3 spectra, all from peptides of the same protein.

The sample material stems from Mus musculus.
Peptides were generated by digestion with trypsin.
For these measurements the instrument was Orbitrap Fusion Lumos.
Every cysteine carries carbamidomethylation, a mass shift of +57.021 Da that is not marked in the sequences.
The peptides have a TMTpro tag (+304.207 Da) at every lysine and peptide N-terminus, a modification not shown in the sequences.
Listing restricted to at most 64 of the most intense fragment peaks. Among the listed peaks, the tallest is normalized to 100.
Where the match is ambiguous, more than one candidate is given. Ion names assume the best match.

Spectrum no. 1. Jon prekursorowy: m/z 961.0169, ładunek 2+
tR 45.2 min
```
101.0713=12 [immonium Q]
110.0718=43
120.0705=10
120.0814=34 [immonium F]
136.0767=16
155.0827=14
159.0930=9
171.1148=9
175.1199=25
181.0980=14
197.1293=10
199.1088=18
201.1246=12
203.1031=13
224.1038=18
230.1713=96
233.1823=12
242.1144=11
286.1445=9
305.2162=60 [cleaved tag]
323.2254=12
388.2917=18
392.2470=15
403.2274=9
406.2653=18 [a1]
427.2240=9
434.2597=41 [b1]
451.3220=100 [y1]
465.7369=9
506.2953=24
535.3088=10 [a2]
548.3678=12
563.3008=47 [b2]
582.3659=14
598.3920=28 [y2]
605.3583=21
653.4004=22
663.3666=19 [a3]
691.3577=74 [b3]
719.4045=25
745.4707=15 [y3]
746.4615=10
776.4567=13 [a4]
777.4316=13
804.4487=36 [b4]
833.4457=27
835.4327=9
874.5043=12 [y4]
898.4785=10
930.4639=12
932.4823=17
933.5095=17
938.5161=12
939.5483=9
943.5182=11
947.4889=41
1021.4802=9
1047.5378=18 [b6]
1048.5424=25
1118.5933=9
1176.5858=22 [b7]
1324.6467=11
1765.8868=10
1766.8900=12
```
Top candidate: EEQIQDEFFK
Reliability: 99%

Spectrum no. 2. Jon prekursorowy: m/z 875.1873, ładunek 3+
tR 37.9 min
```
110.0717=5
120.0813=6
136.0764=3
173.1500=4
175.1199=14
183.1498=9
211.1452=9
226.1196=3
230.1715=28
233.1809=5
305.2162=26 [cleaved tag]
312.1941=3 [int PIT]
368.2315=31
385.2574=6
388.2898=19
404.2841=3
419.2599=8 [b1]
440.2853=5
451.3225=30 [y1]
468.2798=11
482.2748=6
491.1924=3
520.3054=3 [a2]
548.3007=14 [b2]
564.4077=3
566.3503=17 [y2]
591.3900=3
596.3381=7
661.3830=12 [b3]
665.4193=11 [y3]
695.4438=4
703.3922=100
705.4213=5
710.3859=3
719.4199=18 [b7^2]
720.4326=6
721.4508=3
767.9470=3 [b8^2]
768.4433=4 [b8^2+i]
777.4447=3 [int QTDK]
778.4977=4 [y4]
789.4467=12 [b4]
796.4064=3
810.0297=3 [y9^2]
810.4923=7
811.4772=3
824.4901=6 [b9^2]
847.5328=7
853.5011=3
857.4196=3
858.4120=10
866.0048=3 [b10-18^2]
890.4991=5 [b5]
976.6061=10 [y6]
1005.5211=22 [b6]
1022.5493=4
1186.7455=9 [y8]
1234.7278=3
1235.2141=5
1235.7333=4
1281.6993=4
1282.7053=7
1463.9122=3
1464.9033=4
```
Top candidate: NELQTDKPITPLVDK
Reliability: 90%

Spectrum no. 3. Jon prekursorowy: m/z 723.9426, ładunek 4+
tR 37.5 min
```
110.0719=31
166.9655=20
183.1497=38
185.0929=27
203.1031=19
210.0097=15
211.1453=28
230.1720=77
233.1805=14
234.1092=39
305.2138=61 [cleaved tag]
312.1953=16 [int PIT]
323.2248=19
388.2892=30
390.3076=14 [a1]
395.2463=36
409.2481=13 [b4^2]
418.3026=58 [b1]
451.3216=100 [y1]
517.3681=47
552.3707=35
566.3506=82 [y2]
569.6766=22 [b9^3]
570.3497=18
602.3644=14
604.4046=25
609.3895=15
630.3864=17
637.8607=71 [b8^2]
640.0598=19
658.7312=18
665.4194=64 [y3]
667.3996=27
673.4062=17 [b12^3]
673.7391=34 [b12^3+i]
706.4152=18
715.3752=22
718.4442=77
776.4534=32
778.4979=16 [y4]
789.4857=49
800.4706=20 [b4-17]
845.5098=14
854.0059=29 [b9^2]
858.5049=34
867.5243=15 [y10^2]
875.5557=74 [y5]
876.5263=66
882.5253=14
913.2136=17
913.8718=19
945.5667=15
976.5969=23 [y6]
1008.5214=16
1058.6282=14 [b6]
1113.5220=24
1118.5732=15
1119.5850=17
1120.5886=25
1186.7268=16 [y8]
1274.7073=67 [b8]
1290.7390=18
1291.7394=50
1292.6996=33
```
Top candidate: LRNELQTDKPITPLVDK
Reliability: 99%

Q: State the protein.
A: Damage-control phosphatase ARMT1 (Armt1, A6H630).

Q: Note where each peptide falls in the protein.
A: LRNELQTDKPITPLVDK (65-81), NELQTDKPITPLVDK (67-81), EEQIQDEFFK (173-182).

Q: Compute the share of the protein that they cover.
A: 27 of 439 residues (6%).